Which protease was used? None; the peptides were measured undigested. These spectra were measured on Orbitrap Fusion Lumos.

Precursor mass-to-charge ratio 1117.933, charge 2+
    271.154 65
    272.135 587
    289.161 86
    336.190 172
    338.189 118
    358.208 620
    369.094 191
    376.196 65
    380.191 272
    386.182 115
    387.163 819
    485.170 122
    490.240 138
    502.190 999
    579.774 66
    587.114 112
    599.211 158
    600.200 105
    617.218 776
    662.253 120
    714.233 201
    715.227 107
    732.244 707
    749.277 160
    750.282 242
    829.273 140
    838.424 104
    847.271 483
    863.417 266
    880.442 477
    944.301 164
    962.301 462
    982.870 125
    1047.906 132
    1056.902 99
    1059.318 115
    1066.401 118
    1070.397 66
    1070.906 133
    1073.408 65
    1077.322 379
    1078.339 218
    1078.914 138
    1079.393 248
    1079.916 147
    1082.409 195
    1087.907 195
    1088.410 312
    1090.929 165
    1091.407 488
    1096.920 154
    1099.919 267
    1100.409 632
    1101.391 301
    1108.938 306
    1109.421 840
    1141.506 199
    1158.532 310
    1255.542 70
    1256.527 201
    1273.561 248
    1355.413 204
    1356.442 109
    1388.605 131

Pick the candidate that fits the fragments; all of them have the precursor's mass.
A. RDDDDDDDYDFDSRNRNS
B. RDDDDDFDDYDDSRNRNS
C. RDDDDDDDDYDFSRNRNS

RDDDDDDDDYDFSRNRNS, candidate C. Series b and y, matched ions: 11 for A, 7 for B and 16 for C.

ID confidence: confident
Peak labels: 502.190 = b4, 1109.421 = precursor-NH3^2+, 387.163 = b3, 617.218 = b5, 732.244 = b6, 272.135 = b2, 847.271 = b7, 880.442 = y7, 962.301 = b8, 1077.322 = b9, 1158.532 = y9, 1108.938 = precursor-H2O^2+, 863.417 = y7-NH3, 1273.561 = y10, 1355.413 = b11, 714.233 = b6-H2O, 1256.527 = y10-NH3, 1141.506 = y9-NH3, 944.301 = b8-H2O, 599.211 = b5-H2O, 829.273 = b7-H2O, 490.240 = y4, 1388.605 = y11, 485.170 = b4-NH3, 1059.318 = b9-H2O, 715.227 = b6-NH3, 600.200 = b5-NH3, 1056.902 = b17-NH3^2+, 1255.542 = y10-H2O, 579.774 = y9^2+, 271.154 = internal RN, 376.196 = y3